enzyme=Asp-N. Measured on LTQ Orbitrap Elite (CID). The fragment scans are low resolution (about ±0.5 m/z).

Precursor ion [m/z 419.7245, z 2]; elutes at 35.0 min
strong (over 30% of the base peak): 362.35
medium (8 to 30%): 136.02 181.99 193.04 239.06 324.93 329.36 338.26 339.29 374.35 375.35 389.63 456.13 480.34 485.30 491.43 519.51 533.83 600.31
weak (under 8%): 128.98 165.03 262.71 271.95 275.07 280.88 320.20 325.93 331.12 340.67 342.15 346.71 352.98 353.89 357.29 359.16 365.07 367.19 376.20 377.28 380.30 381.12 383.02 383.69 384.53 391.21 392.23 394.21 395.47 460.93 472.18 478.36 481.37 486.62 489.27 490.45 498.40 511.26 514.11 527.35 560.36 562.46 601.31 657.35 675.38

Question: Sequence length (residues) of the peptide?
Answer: 7 residues in total.

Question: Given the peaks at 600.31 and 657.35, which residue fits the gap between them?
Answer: Taking the difference yields 57.04, in agreement with glycine (G), residue mass 57.02.

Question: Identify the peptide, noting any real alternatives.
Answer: DSRIKGY (99%)

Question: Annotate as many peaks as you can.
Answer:
181.99,y1
239.06,y2
367.19,y3
480.34,y4
362.35,y6^2
359.16,b3
472.18,b4
600.31,b5
657.35,b6
329.36,b6^2
342.15,b3-17
331.12,a3
136.02,Y immonium
481.37,y4 iso1
601.31,b5 iso1

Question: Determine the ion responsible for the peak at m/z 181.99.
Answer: The ion y1 gives the peak at m/z 181.99; it corresponds to the last residue (Y), charge 1+.